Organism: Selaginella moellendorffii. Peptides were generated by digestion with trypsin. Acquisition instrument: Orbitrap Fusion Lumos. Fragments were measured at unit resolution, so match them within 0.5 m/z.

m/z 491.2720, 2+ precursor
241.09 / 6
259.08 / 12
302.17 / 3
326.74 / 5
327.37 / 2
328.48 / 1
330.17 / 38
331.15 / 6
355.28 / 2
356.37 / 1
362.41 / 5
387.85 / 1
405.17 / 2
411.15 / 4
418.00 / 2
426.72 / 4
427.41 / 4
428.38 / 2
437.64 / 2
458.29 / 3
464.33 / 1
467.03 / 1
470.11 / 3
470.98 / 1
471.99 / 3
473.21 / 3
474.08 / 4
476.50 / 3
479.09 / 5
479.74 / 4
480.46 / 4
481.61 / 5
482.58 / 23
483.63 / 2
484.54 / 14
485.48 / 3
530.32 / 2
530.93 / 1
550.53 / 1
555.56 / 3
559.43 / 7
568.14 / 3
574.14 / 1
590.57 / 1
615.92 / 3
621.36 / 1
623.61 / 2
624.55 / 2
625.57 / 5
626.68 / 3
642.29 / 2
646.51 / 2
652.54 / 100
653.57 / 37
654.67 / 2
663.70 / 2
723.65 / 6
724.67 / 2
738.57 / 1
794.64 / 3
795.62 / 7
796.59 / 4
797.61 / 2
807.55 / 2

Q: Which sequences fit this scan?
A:
- [Acetyl]-SEAPAPLVR | secure

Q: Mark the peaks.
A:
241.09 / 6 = ?
259.08 / 12 = b2
302.17 / 3 = ?
326.74 / 5 = ?
327.37 / 2 = ?
328.48 / 1 = ?
330.17 / 38 = b3
331.15 / 6 = ?
355.28 / 2 = ?
356.37 / 1 = ?
362.41 / 5 = ?
387.85 / 1 = ?
405.17 / 2 = ?
411.15 / 4 = ?
418.00 / 2 = ?
426.72 / 4 = ?
427.41 / 4 = b4
428.38 / 2 = ?
437.64 / 2 = ?
458.29 / 3 = ?
464.33 / 1 = ?
467.03 / 1 = ?
470.11 / 3 = ?
470.98 / 1 = ?
471.99 / 3 = ?
473.21 / 3 = ?
474.08 / 4 = ?
476.50 / 3 = ?
479.09 / 5 = ?
479.74 / 4 = ?
480.46 / 4 = b5-H2O
481.61 / 5 = ?
482.58 / 23 = p-H2O++
483.63 / 2 = ?
484.54 / 14 = y4
485.48 / 3 = y4 isotope
530.32 / 2 = ?
530.93 / 1 = ?
550.53 / 1 = ?
555.56 / 3 = y5
559.43 / 7 = ?
568.14 / 3 = ?
574.14 / 1 = ?
590.57 / 1 = ?
615.92 / 3 = ?
621.36 / 1 = ?
623.61 / 2 = ?
624.55 / 2 = ?
625.57 / 5 = ?
626.68 / 3 = ?
642.29 / 2 = ?
646.51 / 2 = ?
652.54 / 100 = y6
653.57 / 37 = y6 isotope
654.67 / 2 = ?
663.70 / 2 = ?
723.65 / 6 = y7
724.67 / 2 = y7 isotope
738.57 / 1 = ?
794.64 / 3 = ?
795.62 / 7 = ?
796.59 / 4 = ?
797.61 / 2 = ?
807.55 / 2 = ?

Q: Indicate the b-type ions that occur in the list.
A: b2, b3 and b4.

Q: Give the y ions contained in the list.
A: y4, y5, y6 and y7.